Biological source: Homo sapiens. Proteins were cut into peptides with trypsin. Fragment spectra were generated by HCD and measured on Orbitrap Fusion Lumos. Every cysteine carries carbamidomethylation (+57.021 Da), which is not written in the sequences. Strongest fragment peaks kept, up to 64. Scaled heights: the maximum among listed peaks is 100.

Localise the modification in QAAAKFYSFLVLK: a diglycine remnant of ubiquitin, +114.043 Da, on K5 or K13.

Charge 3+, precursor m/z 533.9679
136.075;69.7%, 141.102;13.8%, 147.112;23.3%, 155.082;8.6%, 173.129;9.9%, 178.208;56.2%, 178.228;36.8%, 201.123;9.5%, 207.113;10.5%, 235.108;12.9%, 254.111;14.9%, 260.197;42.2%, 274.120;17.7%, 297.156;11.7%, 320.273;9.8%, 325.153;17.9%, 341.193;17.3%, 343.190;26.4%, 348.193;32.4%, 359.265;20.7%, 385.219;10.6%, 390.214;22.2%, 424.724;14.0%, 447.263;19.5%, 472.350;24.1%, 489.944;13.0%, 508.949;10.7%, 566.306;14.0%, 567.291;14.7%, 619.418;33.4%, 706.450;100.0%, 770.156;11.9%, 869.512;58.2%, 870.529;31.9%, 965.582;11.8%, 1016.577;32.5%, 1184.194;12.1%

Site assignment: K5 (QAAAK(gg)FYSFLVLK). The ion evidence from y2 at 260.197, y6 at 706.450 and y7 at 869.512 matches a modified K5 and not a modification on K13.

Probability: 99%
Peak labels: y1 = 147.112; y2 = 260.197; y3 = 359.265; y4 = 472.350; y5 = 619.418; y6 = 706.450; y7 = 869.512; y8 = 1016.577; b3-NH3 = 254.111; b4-NH3 = 325.153; b5-H2O = 566.306; b5-NH3 = 567.291; int(SF-CO) = 207.113; int(SF) = 235.108; int(SFL) = 348.193; int(AAK(gg)) = 385.219; int(K(gg)F) = 390.214; int(SFLV) = 447.263; Imm-Y = 136.075